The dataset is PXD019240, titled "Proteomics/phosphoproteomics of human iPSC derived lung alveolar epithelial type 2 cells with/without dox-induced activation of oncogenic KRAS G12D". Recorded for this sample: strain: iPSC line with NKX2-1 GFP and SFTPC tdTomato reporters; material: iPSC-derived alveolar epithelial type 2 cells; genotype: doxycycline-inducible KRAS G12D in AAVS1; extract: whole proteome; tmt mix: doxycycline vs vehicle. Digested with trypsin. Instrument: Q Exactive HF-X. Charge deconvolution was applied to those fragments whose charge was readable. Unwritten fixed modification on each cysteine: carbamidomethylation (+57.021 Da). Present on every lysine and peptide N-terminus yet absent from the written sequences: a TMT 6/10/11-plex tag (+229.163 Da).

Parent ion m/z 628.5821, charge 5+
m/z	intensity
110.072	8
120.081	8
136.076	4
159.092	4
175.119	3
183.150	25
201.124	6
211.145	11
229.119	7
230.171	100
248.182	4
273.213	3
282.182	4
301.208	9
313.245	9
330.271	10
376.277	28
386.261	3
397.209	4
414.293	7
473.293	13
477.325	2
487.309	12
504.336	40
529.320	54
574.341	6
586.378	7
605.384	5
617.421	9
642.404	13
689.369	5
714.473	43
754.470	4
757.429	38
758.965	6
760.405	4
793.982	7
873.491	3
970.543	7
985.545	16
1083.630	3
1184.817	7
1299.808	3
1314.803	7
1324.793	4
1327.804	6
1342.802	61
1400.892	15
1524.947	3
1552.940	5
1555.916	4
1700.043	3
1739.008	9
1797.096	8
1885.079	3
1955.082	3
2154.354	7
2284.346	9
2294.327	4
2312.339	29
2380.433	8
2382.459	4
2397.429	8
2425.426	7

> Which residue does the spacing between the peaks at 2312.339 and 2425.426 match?
Here the gap is 113.087, a match for leucine or isoleucine (L/I) with its residue mass of 113.084.

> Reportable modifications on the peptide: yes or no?
No, nothing to report.

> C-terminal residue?
Lysine (K).

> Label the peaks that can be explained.
intact tag	230.171
b8	1342.802
b3	529.320
y4	714.473
y2	504.336
b5	757.429
b15	2312.339
y1	376.277
internal PL-28	183.150
b7	985.545
y8	1400.892
b4	642.404
internal DK	473.293
y2-17	487.309
internal PL	211.145
y3	617.421
b12	1739.008
a15	2284.346
b1	301.208
y12	1797.096
a16	2397.429
y6	1184.817
b2	414.293
y10^2+	793.982
internal LDK	586.378
b16	2425.426
y13	2154.354
a8	1314.803
internal LD	229.119
internal SEK	574.341
internal LD-28	201.124
b10	1552.940
internal DSEK	689.369
internal PLAD	397.209
b15-18	2294.327
b8-18	1324.793
y15	2382.459
internal PLA	282.182
a1	273.213
a10	1524.947
y11	1700.043
b14	1955.082

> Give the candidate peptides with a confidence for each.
{"ALDIDLDKPLADSEKLPIQK": "very strong"}